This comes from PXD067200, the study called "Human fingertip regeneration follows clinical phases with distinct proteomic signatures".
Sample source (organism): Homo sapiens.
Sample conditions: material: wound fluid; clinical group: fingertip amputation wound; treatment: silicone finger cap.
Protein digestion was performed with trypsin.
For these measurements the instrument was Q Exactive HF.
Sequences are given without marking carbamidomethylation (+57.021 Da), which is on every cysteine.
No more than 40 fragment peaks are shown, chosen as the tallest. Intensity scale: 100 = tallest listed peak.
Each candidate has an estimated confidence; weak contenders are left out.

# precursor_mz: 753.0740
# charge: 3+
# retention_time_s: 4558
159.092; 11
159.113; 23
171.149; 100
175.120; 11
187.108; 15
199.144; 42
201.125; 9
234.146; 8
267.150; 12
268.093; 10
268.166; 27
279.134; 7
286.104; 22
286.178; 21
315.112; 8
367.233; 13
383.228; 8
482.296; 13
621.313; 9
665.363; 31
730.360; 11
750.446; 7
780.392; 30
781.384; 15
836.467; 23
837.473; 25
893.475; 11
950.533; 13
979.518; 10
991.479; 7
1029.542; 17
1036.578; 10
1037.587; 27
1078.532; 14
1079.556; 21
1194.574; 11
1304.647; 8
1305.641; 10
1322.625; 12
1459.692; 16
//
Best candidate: VVSVLTVVHQDWLNGKEYK[Carbamyl]
Estimated confidence: 0.20
Could also be: VVSVLTVVHQDWLNGK[Carbamyl]EYK, probability 0.15; anything else, probability 0.65
The site of the modification is ambiguous.
Matched peaks (best match): 159.092: Imm-W, 159.113: int. VS-28, 171.149: a2, 187.108: int. VS, 199.144: b2, 201.125: int. TV, 268.166: b3-18, 286.178: b3, 367.233: b4-18, 780.392: y12^2, 781.384: y6, 1079.556: y18^2, 1305.641: y10-18